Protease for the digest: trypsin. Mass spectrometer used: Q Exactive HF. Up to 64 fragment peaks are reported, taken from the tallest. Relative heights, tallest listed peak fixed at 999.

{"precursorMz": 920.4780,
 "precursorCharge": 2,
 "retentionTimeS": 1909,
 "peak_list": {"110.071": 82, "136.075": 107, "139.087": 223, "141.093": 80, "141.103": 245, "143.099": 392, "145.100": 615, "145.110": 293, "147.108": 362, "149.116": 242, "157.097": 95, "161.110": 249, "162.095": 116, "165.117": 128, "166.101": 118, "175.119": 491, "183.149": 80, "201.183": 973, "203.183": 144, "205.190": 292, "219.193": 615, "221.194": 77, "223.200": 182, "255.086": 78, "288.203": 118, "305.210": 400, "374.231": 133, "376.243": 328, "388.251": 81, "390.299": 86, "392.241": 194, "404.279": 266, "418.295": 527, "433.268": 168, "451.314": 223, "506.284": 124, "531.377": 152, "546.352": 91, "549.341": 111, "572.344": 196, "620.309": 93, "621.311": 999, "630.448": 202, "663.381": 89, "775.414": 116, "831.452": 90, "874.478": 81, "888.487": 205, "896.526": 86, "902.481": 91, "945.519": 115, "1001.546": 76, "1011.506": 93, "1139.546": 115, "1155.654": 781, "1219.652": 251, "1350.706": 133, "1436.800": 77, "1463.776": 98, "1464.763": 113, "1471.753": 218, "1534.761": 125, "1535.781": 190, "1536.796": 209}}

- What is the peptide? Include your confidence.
  1. (itraq8)-SNDPIAVAFGEM(ox)LR, very high, 99%

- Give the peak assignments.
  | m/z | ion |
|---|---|
| 175.119 | y1 |
| 288.203 | y2 |
| 305.210 | whole tag |
| 392.241 | b1 |
| 506.284 | b2 |
| 621.311 | b3 |
| 831.452 | b5 |
| 874.478 | y8-CH4SO |
| 902.481 | b6 |
| 1001.546 | b7 |
| 1219.652 | b9 |
| 1534.761 | b12-H2O |

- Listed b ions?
  b1, b2, b3, b5, b6, b7 and b9.

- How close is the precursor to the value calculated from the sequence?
  Compared with the calculated m/z (920.4824), the error amounts to -4.8 ppm.